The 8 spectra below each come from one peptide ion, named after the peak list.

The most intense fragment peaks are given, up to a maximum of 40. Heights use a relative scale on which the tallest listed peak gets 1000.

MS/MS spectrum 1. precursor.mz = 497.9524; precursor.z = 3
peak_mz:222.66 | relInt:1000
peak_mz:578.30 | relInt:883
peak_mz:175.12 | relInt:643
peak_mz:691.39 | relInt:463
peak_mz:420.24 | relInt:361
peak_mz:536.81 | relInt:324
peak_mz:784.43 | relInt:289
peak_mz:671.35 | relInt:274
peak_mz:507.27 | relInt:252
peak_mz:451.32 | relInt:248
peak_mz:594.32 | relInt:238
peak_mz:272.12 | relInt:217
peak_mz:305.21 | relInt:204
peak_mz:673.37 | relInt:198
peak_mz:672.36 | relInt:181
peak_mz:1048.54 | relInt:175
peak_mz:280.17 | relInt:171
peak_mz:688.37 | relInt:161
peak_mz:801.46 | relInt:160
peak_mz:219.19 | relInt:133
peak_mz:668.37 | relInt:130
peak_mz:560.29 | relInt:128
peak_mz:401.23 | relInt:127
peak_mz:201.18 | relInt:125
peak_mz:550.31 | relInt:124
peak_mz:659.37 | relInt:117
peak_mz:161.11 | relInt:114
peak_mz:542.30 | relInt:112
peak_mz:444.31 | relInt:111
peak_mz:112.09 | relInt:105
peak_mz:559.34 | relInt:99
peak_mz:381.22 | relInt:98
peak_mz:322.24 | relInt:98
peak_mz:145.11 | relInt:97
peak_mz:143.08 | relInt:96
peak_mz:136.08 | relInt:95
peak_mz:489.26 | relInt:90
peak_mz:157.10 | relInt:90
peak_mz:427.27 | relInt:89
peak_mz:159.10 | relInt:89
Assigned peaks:
  175.12 y1 +R
  444.31 y3 +LR
  222.66 y3^2
  559.34 y4 +D
  280.17 y4^2
  688.37 y5 +E
  801.46 y6 +I
  401.23 y6^2
  536.81 y9^2 +SAI
  420.24 b1 +[iTRAQ8plex]-D
  507.27 b2 +S
  578.30 b3 +A
  691.39 b4 +I
  1048.54 b7 +IED
  659.37 b9^2 +LR
  427.27 y3-NH3
  542.30 y4-NH3
  671.35 y5-NH3
  784.43 y6-NH3
  489.26 b2-H2O
  560.29 b3-H2O
  673.37 b4-H2O
  550.31 a3
  112.09 imm(R-NH3)
  305.21 cleaved tag
Match: [iTRAQ8plex]-DSAIIEDLRR (confidence 99%)
Mods: an iTRAQ 8-plex tag on the N-terminus; Chemical formula: C56[13C]7H110N19[15N]O21; Intensity explained: 76%; From protein: histidine kinase (SKP4, B7G4J7); Residues: 820-829

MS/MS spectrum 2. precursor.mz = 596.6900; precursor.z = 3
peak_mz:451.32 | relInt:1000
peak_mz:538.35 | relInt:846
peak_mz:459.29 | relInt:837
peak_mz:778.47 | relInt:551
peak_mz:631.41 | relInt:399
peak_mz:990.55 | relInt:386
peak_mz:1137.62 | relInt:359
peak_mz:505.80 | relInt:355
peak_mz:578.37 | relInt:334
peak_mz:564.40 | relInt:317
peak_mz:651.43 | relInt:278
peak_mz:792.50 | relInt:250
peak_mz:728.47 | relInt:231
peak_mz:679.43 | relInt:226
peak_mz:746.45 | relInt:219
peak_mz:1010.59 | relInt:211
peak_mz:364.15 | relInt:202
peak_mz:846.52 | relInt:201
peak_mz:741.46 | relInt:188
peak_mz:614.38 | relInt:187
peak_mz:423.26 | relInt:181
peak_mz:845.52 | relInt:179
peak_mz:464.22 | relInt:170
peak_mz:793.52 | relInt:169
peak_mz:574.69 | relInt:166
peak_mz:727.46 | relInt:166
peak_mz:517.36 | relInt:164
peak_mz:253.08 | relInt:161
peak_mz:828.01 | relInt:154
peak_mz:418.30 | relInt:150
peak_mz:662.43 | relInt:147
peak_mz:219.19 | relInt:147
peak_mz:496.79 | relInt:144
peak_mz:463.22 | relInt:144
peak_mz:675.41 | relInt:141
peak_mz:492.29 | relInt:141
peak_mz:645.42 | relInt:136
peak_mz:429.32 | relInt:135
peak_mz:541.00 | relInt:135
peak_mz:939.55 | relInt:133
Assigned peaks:
  451.32 y1 +K[iTRAQ8plex]
  538.35 y2 +S
  651.43 y3 +L
  1010.59 y6 +PDF
  505.80 y6^2
  418.30 b1 +[iTRAQ8plex]-L
  517.36 b2 +V
  631.41 b3 +N
  778.47 b4 +F
  990.55 b6 +PD
  1137.62 b7 +F
  496.79 y6-H2O^2
  614.38 b3-NH3
  463.22 internal DFLS
Match: [iTRAQ8plex]-LVNFPDFLSK[iTRAQ8plex] (confidence 99%)
Mods: an iTRAQ 8-plex tag on the N-terminus and an iTRAQ 8-plex tag on K10; Chemical formula: C71[13C]14H134N18[15N]2O21; Intensity explained: 49%; From protein: Uncharacterized protein (PHATRDRAFT_46216, B7G0H2); Residues: 365-374

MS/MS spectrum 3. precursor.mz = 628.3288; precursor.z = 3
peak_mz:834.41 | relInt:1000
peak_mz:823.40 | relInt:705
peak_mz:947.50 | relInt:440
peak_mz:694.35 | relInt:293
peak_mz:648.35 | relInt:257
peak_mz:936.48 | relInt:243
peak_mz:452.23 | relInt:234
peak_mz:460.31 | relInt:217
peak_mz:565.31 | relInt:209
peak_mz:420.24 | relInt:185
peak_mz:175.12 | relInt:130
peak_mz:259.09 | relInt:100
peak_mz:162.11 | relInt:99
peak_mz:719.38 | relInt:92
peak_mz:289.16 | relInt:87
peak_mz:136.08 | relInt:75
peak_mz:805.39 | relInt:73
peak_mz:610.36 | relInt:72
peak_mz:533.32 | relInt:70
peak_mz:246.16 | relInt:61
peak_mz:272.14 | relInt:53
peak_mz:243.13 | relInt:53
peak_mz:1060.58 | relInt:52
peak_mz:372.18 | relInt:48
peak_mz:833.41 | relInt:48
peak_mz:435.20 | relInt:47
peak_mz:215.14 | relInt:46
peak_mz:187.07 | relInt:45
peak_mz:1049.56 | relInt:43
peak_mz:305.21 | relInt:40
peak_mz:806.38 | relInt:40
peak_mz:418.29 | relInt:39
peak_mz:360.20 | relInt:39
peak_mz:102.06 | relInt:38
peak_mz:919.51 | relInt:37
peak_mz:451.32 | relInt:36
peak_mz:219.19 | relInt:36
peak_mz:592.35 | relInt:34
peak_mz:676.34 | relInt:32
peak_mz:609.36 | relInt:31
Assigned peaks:
  175.12 y1 +R
  289.16 y2 +N
  452.23 y3 +Y
  565.31 y4 +L
  694.35 y5 +E
  823.40 y6 +E
  936.48 y7 +I
  1049.56 y8 +L
  420.24 b1 +[iTRAQ8plex]-D
  533.32 b2 +L
  648.35 b3 +D
  719.38 b4 +A
  834.41 b5 +D
  947.50 b6 +L
  1060.58 b7 +I
  272.14 y2-NH3
  435.20 y3-NH3
  676.34 y5-H2O
  805.39 y6-H2O
  806.38 y6-NH3
  919.51 a6
  187.07 internal DA
  215.14 internal IE-CO
  243.13 internal IE
  259.09 internal EE
  372.18 internal IEE
  102.06 imm(E)
  136.08 imm(Y)
Match: [iTRAQ8plex]-DLDADLIEELYNR (confidence 99%)
Mods: an iTRAQ 8-plex tag on the N-terminus; Chemical formula: C75[13C]7H131N20[15N]O29; Intensity explained: 86%; From protein: TauD/TfdA-like domain-containing protein (PHATRDRAFT_49639, B7GBB0); Residues: 221-233

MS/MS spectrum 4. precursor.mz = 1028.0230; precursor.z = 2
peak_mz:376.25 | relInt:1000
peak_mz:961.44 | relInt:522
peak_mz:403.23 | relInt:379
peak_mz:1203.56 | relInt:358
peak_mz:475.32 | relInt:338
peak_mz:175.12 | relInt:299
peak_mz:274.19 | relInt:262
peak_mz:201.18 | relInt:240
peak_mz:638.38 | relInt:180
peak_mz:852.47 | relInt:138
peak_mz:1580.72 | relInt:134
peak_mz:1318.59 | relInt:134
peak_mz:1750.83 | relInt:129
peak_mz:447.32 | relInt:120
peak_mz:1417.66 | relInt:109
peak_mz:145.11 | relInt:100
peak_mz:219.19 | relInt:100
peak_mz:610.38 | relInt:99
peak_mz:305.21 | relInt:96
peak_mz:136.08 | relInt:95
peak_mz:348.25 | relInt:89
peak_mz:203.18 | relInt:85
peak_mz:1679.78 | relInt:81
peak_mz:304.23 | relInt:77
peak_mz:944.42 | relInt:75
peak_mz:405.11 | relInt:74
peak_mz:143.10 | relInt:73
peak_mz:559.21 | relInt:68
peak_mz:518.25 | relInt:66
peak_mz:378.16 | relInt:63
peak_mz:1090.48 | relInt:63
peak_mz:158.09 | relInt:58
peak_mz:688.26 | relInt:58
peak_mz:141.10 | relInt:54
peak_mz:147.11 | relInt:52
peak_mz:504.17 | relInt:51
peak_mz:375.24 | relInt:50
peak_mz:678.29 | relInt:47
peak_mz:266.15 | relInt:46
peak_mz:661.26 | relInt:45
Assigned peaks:
  175.12 y1 +R
  274.19 y2 +V
  403.23 y3 +E
  518.25 y4 +D
  678.29 y5 +C[Carbamidomethyl]
  961.44 y8 +PSV
  1090.48 y9 +E
  1203.56 y10 +L
  1318.59 y11 +D
  1417.66 y12 +V
  1580.72 y13 +Y
  1679.78 y14 +V
  376.25 b1 +[iTRAQ8plex]-A
  475.32 b2 +V
  638.38 b3 +Y
  852.47 b5 +VD
  158.09 y1-NH3
  661.26 y5-NH3
  944.42 y8-NH3
  348.25 a1
  447.32 a2
  610.38 a3
  378.16 internal YVD
  405.11 internal C[Carbamidomethyl]DE
  504.17 internal VC[Carbamidomethyl]DE
  559.21 internal PSVC[Carbamidomethyl]D
  688.26 internal PSVC[Carbamidomethyl]DE
  136.08 imm(Y)
  305.21 cleaved tag
Match: [iTRAQ8plex]-AVYVDLEPSVC[Carbamidomethyl]DEVR (confidence 99%)
Mods: an iTRAQ 8-plex tag on the N-terminus and carbamidomethylation on C11; Chemical formula: C82[13C]7H143N22[15N]O30S; Intensity explained: 84%; From protein: Tubulin alpha chain (Q5G916); Residues: 65-79

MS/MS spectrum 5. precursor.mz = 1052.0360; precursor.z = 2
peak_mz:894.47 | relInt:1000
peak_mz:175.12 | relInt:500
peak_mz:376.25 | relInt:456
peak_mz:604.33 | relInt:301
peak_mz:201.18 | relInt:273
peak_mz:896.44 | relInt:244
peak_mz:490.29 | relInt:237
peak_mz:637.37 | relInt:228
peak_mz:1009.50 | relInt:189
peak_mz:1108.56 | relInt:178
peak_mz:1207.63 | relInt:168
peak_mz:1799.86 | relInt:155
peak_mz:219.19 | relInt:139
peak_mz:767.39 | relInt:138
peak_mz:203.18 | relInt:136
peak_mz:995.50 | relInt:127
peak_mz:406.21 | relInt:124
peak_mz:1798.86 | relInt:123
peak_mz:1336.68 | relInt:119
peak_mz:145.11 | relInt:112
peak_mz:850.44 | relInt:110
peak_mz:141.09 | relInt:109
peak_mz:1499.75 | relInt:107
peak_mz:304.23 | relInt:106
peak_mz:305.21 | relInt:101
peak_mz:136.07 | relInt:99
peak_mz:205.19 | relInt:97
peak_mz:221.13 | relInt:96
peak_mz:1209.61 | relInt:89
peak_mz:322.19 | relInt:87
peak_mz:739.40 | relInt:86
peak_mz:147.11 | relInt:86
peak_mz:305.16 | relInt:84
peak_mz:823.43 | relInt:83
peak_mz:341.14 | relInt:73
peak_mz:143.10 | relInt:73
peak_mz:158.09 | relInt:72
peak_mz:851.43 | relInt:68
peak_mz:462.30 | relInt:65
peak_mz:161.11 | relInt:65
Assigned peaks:
  175.12 y1 +R
  322.19 y2 +F
  637.37 y5 +TIT
  823.43 y7 +GE
  894.47 y8 +A
  1009.50 y9 +D
  1108.56 y10 +V
  1207.63 y11 +V
  1336.68 y12 +E
  1499.75 y13 +Y
  376.25 b1 +[iTRAQ8plex]-A
  490.29 b2 +N
  604.33 b3 +N
  767.39 b4 +Y
  896.44 b5 +E
  995.50 b6 +V
  1209.61 b8 +VD
  158.09 y1-NH3
  305.16 y2-NH3
  406.21 y3-NH3
  462.30 a2
  739.40 a4
  136.07 imm(Y)
Match: [iTRAQ8plex]-ANNYEVVDAGETITFR (confidence 99%)
Mods: an iTRAQ 8-plex tag on the N-terminus; Chemical formula: C85[13C]7H143N24[15N]O31; Intensity explained: 71%; From protein: Uncharacterized protein (PHATRDRAFT_42329, B7GC58); Residues: 99-114

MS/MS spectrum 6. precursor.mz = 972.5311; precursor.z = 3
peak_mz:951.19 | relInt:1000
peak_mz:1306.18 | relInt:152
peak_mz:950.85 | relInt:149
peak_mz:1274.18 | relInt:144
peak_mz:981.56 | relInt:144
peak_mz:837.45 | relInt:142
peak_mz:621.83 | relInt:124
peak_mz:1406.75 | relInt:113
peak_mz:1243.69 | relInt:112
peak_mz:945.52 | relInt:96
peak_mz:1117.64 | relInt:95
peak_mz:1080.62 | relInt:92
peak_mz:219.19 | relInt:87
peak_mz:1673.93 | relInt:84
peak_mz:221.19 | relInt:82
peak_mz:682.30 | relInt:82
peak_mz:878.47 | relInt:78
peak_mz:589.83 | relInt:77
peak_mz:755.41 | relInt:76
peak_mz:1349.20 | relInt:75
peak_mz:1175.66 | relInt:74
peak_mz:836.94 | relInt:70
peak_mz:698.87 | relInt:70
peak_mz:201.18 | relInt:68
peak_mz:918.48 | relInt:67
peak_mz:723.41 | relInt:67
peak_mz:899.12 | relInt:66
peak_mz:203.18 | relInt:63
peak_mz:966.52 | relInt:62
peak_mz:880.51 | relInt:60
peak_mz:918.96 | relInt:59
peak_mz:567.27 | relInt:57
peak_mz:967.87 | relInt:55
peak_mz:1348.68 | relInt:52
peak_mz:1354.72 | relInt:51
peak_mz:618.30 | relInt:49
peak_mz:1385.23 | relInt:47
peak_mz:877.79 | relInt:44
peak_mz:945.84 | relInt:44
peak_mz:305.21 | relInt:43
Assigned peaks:
  880.51 y5
  981.56 y6 +T
  1080.62 y7 +V
  1243.69 y8 +Y
  1406.75 y9 +Y
  1673.93 y12 +PGI
  837.45 y12^2
  1117.64 y14^2 +K[iTRAQ8plex]Q
  567.27 b2 +[iTRAQ8plex]-M[Oxidation]D
  682.30 b3 +D
  621.83 b5^2 +K[iTRAQ8plex]Q
  698.87 b7^2 +PG
  755.41 b8^2 +I
  836.94 b9^2 +Y
  918.48 b10^2 +Y
  618.30 b3-CH4SO
  951.19 prec-CH4SO^3
  966.52 prec-H2O^3
  305.21 cleaved tag
Match: [iTRAQ8plex]-M[Oxidation]DDK[iTRAQ8plex]QPGIYYVTGESK[iTRAQ8plex]R (confidence 99%)
Mods: an iTRAQ 8-plex tag on the N-terminus, oxidation on M1, an iTRAQ 8-plex tag on K4 and an iTRAQ 8-plex tag on K16; Chemical formula: C107[13C]21H207N32[15N]3O39S; Intensity explained: 61%; From protein: Heat shock protein 90 (Q5DK78); Residues: 438-454

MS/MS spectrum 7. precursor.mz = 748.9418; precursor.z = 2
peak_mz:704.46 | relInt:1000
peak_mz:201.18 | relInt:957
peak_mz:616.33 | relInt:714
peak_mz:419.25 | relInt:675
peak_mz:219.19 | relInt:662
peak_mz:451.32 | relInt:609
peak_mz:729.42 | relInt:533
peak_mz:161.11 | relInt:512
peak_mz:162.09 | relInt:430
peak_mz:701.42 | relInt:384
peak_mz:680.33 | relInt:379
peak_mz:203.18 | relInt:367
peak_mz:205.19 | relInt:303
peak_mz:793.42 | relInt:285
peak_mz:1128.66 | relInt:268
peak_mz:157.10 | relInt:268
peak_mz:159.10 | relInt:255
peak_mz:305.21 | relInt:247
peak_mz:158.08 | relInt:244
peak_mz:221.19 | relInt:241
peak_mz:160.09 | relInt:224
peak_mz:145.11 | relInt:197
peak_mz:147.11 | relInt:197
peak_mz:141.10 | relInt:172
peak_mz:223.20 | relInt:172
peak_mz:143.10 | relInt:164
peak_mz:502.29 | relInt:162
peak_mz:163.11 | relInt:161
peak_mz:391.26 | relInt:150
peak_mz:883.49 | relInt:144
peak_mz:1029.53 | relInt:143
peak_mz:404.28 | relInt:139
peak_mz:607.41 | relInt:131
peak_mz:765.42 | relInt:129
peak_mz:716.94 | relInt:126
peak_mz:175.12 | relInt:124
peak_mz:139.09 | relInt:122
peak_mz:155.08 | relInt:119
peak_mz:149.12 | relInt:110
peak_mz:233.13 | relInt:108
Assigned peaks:
  451.32 y1 +K[iTRAQ8plex]
  607.41 y3 +GV
  704.46 y4 +P
  419.25 b1 +[iTRAQ8plex]-N
  680.33 b3 +M[Oxidation]N
  793.42 b4 +L
  502.29 b2-CH4SO
  616.33 b3-CH4SO
  729.42 b4-CH4SO
  883.49 b6-CH4SO
  1029.53 b7-NH3
  391.26 a1
  765.42 a4
  716.94 prec-CH4SO^2
Match: [iTRAQ8plex]-NM[Oxidation]NLPGVK[iTRAQ8plex] (confidence 99%)
Mods: an iTRAQ 8-plex tag on the N-terminus, oxidation on M2 and an iTRAQ 8-plex tag on K8; Chemical formula: C51[13C]14H113N17[15N]2O18S; Intensity explained: 42%; From protein: Pyruvate kinase (PK3, Q2TSW8); Residues: 189-196

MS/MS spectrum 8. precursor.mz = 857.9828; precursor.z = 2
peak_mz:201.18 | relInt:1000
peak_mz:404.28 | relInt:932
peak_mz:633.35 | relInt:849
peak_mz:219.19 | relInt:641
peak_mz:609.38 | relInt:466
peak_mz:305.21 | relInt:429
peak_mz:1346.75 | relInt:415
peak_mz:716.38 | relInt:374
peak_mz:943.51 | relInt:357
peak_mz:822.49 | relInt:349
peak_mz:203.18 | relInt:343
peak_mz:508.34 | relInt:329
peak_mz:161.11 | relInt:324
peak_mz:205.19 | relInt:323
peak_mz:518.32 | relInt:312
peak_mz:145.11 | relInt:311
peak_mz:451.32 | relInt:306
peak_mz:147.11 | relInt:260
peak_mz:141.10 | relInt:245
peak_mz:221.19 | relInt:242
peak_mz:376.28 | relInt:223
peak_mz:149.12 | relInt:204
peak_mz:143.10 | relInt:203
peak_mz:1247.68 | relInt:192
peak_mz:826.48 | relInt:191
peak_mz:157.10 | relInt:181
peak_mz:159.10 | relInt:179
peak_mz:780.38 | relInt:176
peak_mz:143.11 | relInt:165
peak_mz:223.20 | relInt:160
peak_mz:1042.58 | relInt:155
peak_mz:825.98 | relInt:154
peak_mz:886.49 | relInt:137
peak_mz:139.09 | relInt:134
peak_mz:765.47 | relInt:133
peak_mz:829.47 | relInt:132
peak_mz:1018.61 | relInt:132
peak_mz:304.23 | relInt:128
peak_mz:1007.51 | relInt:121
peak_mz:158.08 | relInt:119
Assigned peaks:
  451.32 y1 +K[iTRAQ8plex]
  508.34 y2 +G
  609.38 y3 +T
  765.47 y5 +GV
  822.49 y6 +G
  404.28 b1 +[iTRAQ8plex]-V
  518.32 b2 +N
  633.35 b3 +D
  780.38 b4 +M[Oxidation]
  1007.51 b7 +LGG
  1018.61 y8-CH4SO
  1247.68 y10-CH4SO
  716.38 b4-CH4SO
  829.47 b5-CH4SO
  886.49 b6-CH4SO
  943.51 b7-CH4SO
  1042.58 b8-CH4SO
  376.28 a1
  825.98 prec-CH4SO^2
  305.21 cleaved tag
  826.48 prec-CH4SO^2 iso1
Match: [iTRAQ8plex]-VNDM[Oxidation]LGGVTGK[iTRAQ8plex] (confidence 99%)
Mods: an iTRAQ 8-plex tag on the N-terminus, oxidation on M4 and an iTRAQ 8-plex tag on K11; Chemical formula: C59[13C]14H127N19[15N]2O23S; Intensity explained: 54%; From protein: PspA/IM30 family protein (PTTT1_LOCUS54955, A0A8J9U0R0); Residues: 115-125

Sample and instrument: The material is from Phaeodactylum tricornutum. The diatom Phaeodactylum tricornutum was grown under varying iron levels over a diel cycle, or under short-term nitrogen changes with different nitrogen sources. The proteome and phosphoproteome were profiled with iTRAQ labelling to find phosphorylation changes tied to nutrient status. Proteolysis: trypsin. Which instrument? LTQ Orbitrap Velos.